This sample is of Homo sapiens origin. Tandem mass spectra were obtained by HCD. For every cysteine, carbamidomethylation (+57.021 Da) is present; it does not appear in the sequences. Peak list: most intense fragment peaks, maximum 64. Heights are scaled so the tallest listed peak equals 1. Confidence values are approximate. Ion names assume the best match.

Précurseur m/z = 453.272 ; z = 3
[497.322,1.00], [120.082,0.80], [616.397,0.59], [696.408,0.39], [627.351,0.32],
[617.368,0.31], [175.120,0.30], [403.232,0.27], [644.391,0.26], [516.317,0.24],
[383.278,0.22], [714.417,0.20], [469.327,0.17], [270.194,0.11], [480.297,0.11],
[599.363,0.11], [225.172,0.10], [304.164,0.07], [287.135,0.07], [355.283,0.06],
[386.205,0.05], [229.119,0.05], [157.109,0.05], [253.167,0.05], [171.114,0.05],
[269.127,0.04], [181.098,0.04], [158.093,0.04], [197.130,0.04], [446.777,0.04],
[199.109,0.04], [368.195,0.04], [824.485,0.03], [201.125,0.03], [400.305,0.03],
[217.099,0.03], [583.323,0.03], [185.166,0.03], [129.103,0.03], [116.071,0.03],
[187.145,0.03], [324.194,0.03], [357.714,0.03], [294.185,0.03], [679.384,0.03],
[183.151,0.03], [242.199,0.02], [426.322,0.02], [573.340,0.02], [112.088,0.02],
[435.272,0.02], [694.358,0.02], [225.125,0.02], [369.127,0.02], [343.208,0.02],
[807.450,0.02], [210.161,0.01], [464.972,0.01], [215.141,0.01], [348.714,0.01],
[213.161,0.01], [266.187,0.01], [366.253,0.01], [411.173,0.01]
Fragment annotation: y1 at 175.120, y2 at 304.164, y3 at 403.232, y4 at 516.317, y5 at 617.368, y6 at 714.417, y6(2+) at 357.714, b2 at 270.194, b3 at 383.278, b4 at 497.322, b5 at 644.391, y1-H2O at 157.109, y1-NH3 at 158.093, y2-NH3 at 287.135, y3-NH3 at 386.205, y6-H2O at 696.408, b2-NH3 at 253.167, b3-NH3 at 366.253, b4-NH3 at 480.297, b7-H2O at 824.485, a2 at 242.199, a3 at 355.283, a4 at 469.327, a5 at 616.397, int. PT-CO at 171.114, int. PT-H2O at 181.098, int. IV-CO at 185.166, int. TI-CO at 187.145, int. TI-H2O at 197.130, int. PT at 199.109, int. VE-CO at 201.125, int. IV at 213.161, int. TI at 215.141, int. VE at 229.119, imm(R-NH3) at 112.088, imm(F) at 120.082
Top hit: RLLNFPTIVER (confidence 99%)
Monoisotopic mass: 1356.7878 Da; Bonds covered: 9 of 10; Protein match: ATPase GET3 (GET3, O43681); Position in protein: 175-185; Observed mass: 1356.794 Da